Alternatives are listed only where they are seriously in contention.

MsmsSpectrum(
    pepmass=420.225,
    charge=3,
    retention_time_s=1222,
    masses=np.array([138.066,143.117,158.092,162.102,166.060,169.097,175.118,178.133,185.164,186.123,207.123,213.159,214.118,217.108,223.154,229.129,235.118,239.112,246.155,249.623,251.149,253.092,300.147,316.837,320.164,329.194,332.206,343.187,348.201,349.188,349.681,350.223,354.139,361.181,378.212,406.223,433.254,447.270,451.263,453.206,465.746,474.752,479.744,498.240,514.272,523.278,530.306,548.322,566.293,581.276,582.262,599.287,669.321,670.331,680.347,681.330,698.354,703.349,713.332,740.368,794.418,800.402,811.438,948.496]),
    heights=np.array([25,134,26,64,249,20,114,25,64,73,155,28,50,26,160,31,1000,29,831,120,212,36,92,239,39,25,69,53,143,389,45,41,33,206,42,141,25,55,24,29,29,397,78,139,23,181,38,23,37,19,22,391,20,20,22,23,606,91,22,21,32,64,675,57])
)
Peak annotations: 175.118 [y1]; 246.155 [y2]; 361.181 [y3]; 498.240 [y4]; 249.623 [y4^2]; 599.287 [y5]; 300.147 [y5^2]; 698.354 [y6]; 349.681 [y6^2]; 811.438 [y7]; 406.223 [y7^2]; 948.496 [y8]; 474.752 [y8^2]; 316.837 [y8^3]; 523.278 [y9^2]; 349.188 [y9^3]; 214.118 [b2]; 158.092 [y1-17]; 229.129 [y2-17]; 581.276 [y5-18]; 582.262 [y5-17]; 680.347 [y6-18]; 681.330 [y6-17]; 794.418 [y7-17]; 465.746 [y8-18^2]; 514.272 [y9-18^2]; 186.123 [a2]; 185.164 [LV-28 internal]; 207.123 [PH-28 internal]; 213.159 [LV internal]; 223.154 [HL-28 internal]; 235.118 [PH internal]; 239.112 [TH internal]; 251.149 [HL internal]; 253.092 [HD internal]; 348.201 [IPH internal]; 354.139 [THD internal]; 447.270 [PHLV internal]; 451.263 [HLVT internal]; 453.206 [VTHD internal]
Best hit: (+43.01)-GIPHLVTHDAR, 0.99
Calculated mass: 1257.6578 Da
Share of listed intensity explained: 85%
Backbone bonds with an ion: 9 of 10
Neutral mass: 1257.653 Da

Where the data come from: Species: Homo sapiens. Sample conditions: run type: fraction series; strain: HEK293; material: cells; dose: 1 mg peptide; fraction: 04. The proteins underwent trypsin digestion. Method used for fragmentation: HCD.